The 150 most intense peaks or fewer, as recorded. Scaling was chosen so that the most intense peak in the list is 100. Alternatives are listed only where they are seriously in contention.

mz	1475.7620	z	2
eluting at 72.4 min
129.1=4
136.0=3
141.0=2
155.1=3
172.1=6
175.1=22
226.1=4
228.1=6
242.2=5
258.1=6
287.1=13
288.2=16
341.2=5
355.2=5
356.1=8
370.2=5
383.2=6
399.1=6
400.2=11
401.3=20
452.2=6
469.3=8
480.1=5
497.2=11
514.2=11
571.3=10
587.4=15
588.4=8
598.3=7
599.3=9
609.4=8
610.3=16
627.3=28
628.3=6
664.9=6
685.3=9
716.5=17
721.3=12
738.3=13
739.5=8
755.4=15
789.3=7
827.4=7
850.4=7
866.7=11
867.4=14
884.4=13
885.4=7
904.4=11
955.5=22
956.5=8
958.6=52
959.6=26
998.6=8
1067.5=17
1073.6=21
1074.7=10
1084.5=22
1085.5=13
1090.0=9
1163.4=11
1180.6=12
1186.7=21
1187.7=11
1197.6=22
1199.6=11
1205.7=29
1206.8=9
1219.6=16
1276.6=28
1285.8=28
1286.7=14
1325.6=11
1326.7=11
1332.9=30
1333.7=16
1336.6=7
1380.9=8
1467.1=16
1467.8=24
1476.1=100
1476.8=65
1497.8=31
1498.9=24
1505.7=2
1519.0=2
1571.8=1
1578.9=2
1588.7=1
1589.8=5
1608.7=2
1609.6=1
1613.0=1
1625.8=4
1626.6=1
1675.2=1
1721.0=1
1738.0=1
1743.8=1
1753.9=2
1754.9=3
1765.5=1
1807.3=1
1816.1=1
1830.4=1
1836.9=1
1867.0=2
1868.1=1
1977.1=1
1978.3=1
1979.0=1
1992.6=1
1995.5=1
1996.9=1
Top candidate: NGDINLQEAEIQQPDVLDNKESVILR (firm, 99%)
Modifications: none
Monoisotopic mass: 2949.5043 Da
Precursor error: +1.7 ppm
Matched intensity: 60%
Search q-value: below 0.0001
Residues whose order the peaks leave open: N1-G2, P14-D15, N19-K20, S22-V23
Peak labels:
mz,ion
175.1,y(1)
288.2,y(2)
401.3,y(3)
587.4,y(5)
716.5,y(6)
958.6,y(8)
1073.6,y(9)
1186.7,y(10)
1285.8,y(11)
1497.8,y(13)
1625.8,y(14)
1753.9,y(15)
1867.0,y(16)
998.6,y(17)^2+
1219.6,y(21)^2+
1276.6,y(22)^2+
1332.9,y(23)^2+
172.1,b(2)
287.1,b(3)
400.2,b(4)
514.2,b(5)
627.3,b(6)
755.4,b(7)
884.4,b(8)
955.5,b(9)
1084.5,b(10)
1197.6,b(11)
1325.6,b(12)
1979.0,y(17)-17
155.1,b(2)-17
383.2,b(4)-17
497.2,b(5)-17
609.4,b(6)-18
610.3,b(6)-17
738.3,b(7)-17
867.4,b(8)-17
1067.5,b(10)-17
1180.6,b(11)-17
599.3,a(6)
1467.1,prec-18^2+
628.3,b(6) iso1
885.4,b(8) iso1
956.5,b(9) iso1
959.6,y(8) iso1
1074.7,y(9) iso1
1085.5,b(10) iso1
1187.7,y(10) iso1
1286.7,y(11) iso1
1326.7,b(12) iso1
1498.9,y(13) iso1
1868.1,y(16) iso1

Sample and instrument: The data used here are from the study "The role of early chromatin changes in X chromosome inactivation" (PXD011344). The sample was taken from Mus musculus. Recorded for this sample: strain: TX1072 female embryonic stem cell line or derived clone; material: embryonic stem cell nuclear extract; extract: anti-FLAG immunoprecipitation, on-bead digest. Enzymatic digestion was performed using trypsin. Measured on Orbitrap Fusion (HCD). Fragment masses are of low resolution, good to about 0.5 m/z.